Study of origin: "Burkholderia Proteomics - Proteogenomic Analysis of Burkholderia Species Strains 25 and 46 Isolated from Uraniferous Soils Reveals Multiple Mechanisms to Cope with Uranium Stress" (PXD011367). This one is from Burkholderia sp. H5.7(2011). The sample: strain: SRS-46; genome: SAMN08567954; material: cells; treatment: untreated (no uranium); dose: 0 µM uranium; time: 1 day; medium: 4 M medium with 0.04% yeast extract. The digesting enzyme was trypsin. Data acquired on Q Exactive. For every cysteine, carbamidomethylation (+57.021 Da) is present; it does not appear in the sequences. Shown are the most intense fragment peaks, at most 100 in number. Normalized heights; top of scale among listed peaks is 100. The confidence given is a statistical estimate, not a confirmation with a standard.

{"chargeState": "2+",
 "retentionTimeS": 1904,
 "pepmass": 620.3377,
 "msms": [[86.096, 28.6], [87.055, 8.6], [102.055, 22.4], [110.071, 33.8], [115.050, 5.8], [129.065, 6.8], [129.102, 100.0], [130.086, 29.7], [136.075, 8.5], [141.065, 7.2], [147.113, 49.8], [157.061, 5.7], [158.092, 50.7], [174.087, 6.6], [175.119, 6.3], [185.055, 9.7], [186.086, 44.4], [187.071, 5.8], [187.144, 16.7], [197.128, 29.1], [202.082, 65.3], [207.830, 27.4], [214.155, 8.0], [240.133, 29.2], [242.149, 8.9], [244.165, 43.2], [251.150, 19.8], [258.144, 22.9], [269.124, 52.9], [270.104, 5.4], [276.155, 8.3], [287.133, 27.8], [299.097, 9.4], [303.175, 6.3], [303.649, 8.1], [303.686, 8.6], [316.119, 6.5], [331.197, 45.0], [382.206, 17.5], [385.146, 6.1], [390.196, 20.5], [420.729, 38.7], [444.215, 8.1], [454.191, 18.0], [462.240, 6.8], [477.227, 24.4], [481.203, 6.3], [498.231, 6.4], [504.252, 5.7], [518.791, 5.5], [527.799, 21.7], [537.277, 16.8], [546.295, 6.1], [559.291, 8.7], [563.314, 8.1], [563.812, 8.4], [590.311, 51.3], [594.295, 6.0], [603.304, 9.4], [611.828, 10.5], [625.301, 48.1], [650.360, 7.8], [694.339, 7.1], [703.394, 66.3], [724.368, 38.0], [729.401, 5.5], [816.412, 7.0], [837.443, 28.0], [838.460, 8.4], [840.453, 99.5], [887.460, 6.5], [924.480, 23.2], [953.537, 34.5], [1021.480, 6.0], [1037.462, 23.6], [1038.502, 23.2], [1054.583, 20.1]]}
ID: NATIHLLSGGEK, 0.99
Chemical formula: C53H90N16O18
Monoisotopic mass: 1238.6619 Da
Mass error: -0.8 ppm
Explained intensity: 63%
Bonds covered: 10 of 11
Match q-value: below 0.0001
Order not fixed by the main ion series: none
Fragment matches:
147.113 y(1)
276.155 y(2)
390.196 y(4)
477.227 y(5)
590.311 y(6)
703.394 y(7)
840.453 y(8)
420.729 y(8)^2
953.537 y(9)
1054.583 y(10)
527.799 y(10)^2
563.314 y(11)^2
186.086 b(2)
287.133 b(3)
537.277 b(5)
650.360 b(6)
129.102 y(1)-H2O
130.086 y(1)-NH3
258.144 y(2)-H2O
518.791 y(10)-H2O^2
269.124 b(3)-H2O
270.104 b(3)-NH3
382.206 b(4)-H2O
87.055 a(1)
158.092 a(2)
611.828 p-NH3^2
115.050 int GG
187.071 int GE
202.082 int SGG
251.150 int IH
86.096 imm L/I
102.055 imm E
110.071 imm H
563.812 y(11)^2 M+1